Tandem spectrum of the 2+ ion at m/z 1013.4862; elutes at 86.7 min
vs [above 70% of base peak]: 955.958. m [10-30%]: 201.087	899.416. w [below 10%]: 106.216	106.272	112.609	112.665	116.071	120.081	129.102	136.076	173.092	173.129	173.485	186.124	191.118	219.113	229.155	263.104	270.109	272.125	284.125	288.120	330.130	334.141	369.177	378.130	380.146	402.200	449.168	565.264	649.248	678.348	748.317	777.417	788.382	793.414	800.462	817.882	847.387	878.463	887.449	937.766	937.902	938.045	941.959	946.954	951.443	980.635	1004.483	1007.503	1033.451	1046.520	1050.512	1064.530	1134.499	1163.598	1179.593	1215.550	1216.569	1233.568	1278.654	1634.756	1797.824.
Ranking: {"AEAFDDVVGETVGKTDYIP": "confident"}
PTMs: none
Formula: C90H136N20O33
Monoisotopic mass: 2024.9579 Da
Matched intensity: 72%
From protein: Microtubule-associated protein 4 (MAP4, P27816)
Location: 31-49
Observed mass: 2024.958 Da
Order not shown by the fragments: A1-E2, F4-D6, G9-E10, G13-D16
Peak labels:
m/z 116.071: y1
m/z 120.081: immonium F
m/z 136.076: immonium Y
m/z 173.092: a2
m/z 186.124: internal GK
m/z 191.118: internal AF-CO
m/z 201.087: b2
m/z 219.113: internal AF
m/z 229.155: y2
m/z 263.104: internal FD
m/z 270.109: internal GET-H2O
m/z 272.125: b3
m/z 288.120: internal GET
m/z 330.130: internal DDV
m/z 334.141: internal AFD
m/z 378.130: internal FDD
m/z 380.146: internal TDY
m/z 402.200: internal GKTD
m/z 449.168: internal AFDD
m/z 649.248: b6
m/z 748.317: b7
m/z 793.414: y7
m/z 817.882: b16 2+
m/z 847.387: b8
m/z 899.416: b17 2+
m/z 946.954: b18-H2O 2+
m/z 955.958: b18 2+
m/z 1004.483: precursor-H2O 2+
m/z 1033.451: b10
m/z 1134.499: b11
m/z 1179.593: y11
m/z 1215.550: b12-H2O
m/z 1233.568: b12
m/z 1278.654: y12
m/z 1634.756: b16
m/z 1797.824: b17

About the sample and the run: Taxonomy: Homo sapiens. Sample conditions: run type: fraction series; strain: SK-N-MC expressing HLA-A*02:01; material: cells; health: Ewing sarcoma; treatment: interferon gamma; dose: 100 IU/mL; time: 24 h; extract: HLA class I peptides (bb7.2 immunoprecipitation); fraction: 7. The spectra come from peptides that were not subjected to protease digestion. Peptides were fragmented with HCD and the spectra were recorded on Orbitrap Fusion.